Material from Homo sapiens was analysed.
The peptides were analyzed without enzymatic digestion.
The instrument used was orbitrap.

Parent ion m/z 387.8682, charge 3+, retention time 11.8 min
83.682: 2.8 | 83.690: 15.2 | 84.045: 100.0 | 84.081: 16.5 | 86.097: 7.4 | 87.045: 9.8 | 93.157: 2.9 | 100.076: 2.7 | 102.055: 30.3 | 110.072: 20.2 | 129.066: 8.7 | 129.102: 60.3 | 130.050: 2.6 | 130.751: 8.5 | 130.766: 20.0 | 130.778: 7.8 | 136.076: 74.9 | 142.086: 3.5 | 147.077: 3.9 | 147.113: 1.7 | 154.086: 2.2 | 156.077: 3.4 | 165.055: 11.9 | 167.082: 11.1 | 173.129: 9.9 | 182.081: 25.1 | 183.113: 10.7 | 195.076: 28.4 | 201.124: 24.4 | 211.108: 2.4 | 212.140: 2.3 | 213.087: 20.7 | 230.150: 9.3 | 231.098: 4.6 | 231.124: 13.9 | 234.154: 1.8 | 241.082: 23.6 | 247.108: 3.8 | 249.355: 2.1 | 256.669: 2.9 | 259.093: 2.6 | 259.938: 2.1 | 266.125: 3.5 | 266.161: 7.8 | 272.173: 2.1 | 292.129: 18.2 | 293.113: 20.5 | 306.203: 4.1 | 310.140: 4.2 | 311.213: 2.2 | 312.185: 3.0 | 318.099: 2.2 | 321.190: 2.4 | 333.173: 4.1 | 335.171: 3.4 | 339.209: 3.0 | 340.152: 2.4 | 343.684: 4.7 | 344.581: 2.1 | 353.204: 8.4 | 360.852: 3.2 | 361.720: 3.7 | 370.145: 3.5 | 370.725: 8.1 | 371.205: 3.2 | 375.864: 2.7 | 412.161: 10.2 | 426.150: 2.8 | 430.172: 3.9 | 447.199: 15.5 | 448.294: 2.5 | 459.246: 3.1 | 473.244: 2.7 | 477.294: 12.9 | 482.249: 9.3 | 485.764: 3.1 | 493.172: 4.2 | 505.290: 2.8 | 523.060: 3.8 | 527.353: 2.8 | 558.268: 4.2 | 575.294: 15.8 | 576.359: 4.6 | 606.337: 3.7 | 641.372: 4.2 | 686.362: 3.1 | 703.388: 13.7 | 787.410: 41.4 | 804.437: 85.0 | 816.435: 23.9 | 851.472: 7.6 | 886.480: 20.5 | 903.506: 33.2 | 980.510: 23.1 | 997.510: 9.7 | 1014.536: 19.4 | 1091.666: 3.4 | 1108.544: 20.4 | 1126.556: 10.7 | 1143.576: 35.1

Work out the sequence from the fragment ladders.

The precursor has m/z 387.8682 and charge 3+, which gives a neutral mass of 1160.583 Da.

y series, C-terminal residue first, counted from water plus a proton (19.018):
y1 182.081: +163.063 = Y
y2 310.140: +128.059 = Q
y3 447.199: +137.059 = H
y4 575.294: +128.095 = K
y5 703.388: +128.094 = K
y6 804.437: +101.049 = T
y7 903.506: +99.069 = V
What is left from the last y ion to MH+: 258.08 = tentatively E + E

With a proton (1.007) as the starting point, the b ladder from the N-terminus reads:
b2 259.093: +258.086 = tentatively E + E
b 980.510: +721.417 = a stretch that the mass alone does not identify
Final b -> MH+ less water: 163.07 = Y

So far the sequence reads [258.086 Da]VTKKHQY, with masses in place of the unread parts.

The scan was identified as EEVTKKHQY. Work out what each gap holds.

The gap of 258.086 is EE, calculated 258.085.
Whole peptide: calculated 1160.583 Da, measured 1160.583.

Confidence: 99%
Fragment ions:
84.045	imm E-H2O
84.081	imm K-NH3
102.055	a1
110.072	imm H
136.076	imm Y
173.129	internal VT-CO
182.081	y1
183.113	internal VT-H2O
201.124	internal VT
212.140	internal TK-H2O
230.150	internal TK
231.098	a2
241.082	b2-H2O
259.093	b2
266.125	internal HQ
266.161	internal KH
292.129	y2-H2O
293.113	y2-NH3
310.140	y2
340.152	b3-H2O
343.684	y5-NH3++
430.172	y3-NH3
447.199	y3
482.249	b8-NH3++
558.268	y4-NH3
575.294	y4
686.362	y5-NH3
703.388	y5
787.410	y6-NH3
804.437	y6
886.480	y7-NH3
903.506	y7
980.510	b8
1014.536	y8-H2O